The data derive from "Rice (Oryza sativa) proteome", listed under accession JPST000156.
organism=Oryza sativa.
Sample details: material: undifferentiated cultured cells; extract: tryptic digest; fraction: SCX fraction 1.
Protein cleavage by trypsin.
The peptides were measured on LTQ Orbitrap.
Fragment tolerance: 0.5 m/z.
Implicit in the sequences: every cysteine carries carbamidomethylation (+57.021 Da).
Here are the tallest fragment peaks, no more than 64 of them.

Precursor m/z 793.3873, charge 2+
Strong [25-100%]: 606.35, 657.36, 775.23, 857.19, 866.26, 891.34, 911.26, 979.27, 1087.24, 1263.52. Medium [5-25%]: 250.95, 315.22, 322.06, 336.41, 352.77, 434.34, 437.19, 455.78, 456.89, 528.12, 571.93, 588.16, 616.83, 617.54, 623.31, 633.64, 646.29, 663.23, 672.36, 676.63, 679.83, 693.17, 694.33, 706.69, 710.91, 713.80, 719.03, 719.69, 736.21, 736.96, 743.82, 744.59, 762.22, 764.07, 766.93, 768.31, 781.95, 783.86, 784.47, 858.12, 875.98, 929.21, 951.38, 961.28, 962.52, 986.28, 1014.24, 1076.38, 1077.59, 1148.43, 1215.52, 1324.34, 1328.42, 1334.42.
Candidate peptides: {"EQLQTEAEPANLDK": "secure, 99%"}
PTMs: none
Share of listed intensity explained: 26%
Bonds covered: 7 of 13
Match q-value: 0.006
Observed mass: 1584.760 Da
Order not shown by the fragments: E1-Q2, A7-E8, P9-L12, D13-K14
Explained peaks:
- 657.36: y6
- 857.19: y8
- 986.28: y9
- 1087.24: y10
- 1215.52: y11
- 1328.42: y12
- 929.21: b8
- 1324.34: b12
- 768.31: y7-H2O
- 352.77: b3-H2O
- 911.26: b8-H2O
- 784.47: p-H2O++
- 858.12: y8 isotope